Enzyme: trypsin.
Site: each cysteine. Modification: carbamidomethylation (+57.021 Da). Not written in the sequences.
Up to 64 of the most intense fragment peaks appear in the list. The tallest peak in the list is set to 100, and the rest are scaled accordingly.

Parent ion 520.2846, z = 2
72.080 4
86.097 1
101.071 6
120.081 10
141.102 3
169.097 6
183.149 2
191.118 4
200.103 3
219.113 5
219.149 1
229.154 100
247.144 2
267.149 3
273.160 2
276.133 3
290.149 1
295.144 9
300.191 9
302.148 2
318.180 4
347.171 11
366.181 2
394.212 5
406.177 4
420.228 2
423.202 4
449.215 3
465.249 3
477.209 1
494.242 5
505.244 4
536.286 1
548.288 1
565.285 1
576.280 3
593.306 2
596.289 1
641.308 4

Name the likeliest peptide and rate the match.
FAQFFVAPL
Estimated probability: 0.99

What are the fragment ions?
ion	m/z
V immonium	72.080
L/I immonium	86.097
Q immonium	101.071
F immonium	120.081
int. AP-CO	141.102
int. AP	169.097
a2	191.118
int. AQ	200.103
b2	219.113
int. FV-CO	219.149
y2	229.154
int. FV	247.144
int. FF-CO	267.149
int. QF	276.133
int. FF	295.144
y3	300.191
int. FVA	318.180
b3	347.171
int. FFV	394.212
int. QFF	423.202
int. FFVA	465.249
b4-NH3	477.209
b4	494.242
b5	641.308

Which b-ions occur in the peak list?
b2, b3, b4 and b5.

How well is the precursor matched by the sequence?
By calculation the m/z is 520.2842, which means an error of +0.8 ppm.

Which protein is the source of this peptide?
Uncharacterized protein (SMACR_12071, A0A8S8ZY69), residues 343 to 351.